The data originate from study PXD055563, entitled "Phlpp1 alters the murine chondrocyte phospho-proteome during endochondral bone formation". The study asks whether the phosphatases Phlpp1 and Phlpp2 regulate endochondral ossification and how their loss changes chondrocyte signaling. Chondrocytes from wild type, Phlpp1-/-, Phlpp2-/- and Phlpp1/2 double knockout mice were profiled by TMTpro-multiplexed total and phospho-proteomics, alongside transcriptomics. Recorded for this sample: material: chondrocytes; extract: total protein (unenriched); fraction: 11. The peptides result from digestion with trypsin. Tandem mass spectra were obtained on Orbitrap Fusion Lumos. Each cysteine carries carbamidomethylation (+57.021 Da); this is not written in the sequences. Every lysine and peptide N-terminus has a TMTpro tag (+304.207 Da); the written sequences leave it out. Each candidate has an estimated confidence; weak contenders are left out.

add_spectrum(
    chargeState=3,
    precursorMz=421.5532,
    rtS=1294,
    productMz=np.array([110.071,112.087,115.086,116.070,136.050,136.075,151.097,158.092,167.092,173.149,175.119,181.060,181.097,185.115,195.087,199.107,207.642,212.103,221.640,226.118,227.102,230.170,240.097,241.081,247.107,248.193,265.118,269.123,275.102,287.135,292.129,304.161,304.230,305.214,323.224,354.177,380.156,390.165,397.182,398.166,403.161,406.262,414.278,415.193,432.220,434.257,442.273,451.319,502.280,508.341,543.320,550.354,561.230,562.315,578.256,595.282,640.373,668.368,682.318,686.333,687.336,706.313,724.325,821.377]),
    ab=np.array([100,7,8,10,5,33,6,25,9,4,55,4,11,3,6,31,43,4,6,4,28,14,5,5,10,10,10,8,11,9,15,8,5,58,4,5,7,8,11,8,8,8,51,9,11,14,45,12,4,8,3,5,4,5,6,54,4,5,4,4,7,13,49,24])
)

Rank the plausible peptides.
HPEYQER
Posterior probability: 99%

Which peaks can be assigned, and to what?
175.119	y1
304.161	y2
432.220	y3
595.282	y4
724.325	y5
821.377	y6
442.273	b1
221.640	b1++
668.368	b3
158.092	y1-NH3
287.135	y2-NH3
415.193	y3-NH3
578.256	y4-NH3
706.313	y5-H2O
414.278	a1
640.373	a3
199.107	int. PE-CO
227.102	int. PE
292.129	int. YQ
390.165	int. PEY
110.071	immonium H
112.087	immonium R-NH3
136.075	immonium Y
305.214	cleaved tag

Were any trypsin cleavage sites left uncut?
Zero.

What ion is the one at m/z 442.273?
The signal at m/z 442.273 corresponds to b1, namely the first residue (H), charge 1+.

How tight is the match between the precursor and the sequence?
Calc. m/z 421.5531, error +0.1 ppm.